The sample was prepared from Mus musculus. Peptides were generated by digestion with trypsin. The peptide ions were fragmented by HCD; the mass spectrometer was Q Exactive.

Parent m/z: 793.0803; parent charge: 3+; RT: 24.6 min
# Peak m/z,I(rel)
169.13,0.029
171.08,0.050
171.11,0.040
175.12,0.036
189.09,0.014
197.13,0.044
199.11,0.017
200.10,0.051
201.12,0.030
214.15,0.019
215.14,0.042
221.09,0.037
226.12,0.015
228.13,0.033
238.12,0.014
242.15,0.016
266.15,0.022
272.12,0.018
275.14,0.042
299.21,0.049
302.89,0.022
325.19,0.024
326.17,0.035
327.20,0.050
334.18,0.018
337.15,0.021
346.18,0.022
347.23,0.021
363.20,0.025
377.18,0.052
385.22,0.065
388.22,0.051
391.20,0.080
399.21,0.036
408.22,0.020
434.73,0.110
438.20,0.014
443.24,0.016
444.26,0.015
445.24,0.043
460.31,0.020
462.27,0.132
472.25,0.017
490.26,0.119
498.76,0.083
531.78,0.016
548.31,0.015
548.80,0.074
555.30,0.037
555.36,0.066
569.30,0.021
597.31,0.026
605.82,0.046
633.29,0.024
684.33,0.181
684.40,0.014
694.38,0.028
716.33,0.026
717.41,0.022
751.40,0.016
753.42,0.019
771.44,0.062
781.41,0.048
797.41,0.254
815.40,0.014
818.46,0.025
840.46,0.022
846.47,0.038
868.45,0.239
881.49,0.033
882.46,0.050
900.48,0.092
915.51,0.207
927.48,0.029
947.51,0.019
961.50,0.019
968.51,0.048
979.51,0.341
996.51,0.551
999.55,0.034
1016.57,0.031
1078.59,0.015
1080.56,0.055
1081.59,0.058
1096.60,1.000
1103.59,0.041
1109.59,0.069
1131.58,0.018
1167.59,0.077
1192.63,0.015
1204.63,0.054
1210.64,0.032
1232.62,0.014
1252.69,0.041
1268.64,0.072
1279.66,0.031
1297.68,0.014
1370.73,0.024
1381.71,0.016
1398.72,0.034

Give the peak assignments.
171.08 int. TS-H2O
171.11 int. TP-CO
189.09 int. TS
197.13 int. IT-H2O
199.11 int. TP
200.10 int. AQ
201.12 a2
214.15 int. QI-CO
215.14 int. IT
242.15 int. QI
347.23 y3
385.22 b3
399.21 b7 2+
434.73 b8 2+
460.31 y4
490.26 y9 2+
498.76 b9 2+
531.78 y10-H2O 2+
555.30 b10 2+
569.30 b5
597.31 b11-NH3 2+
605.82 b11 2+
633.29 int. PTSSM(ox)L
684.33 b6
694.38 y6
717.41 y7-CH4SO
781.41 y7
797.41 b7
818.46 y8-CH4SO
840.46 a8
868.45 b8
882.46 y8
915.51 y9-CH4SO
961.50 y9-H2O
968.51 a9
979.51 y9
996.51 b9
1016.57 y10-CH4SO
1080.56 y10
1081.59 a10
1103.59 y11-CH4SO
1109.59 b10
1167.59 y11
1192.63 b11-H2O
1204.63 y12-CH4SO
1210.64 b11
1268.64 y12
1279.66 b12-H2O
1297.68 b12
1370.73 a13
1381.71 y13
1398.72 b13

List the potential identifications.
  DIRPSDIAQITSTPTSSM(ox)LTVK (prob. 0.99)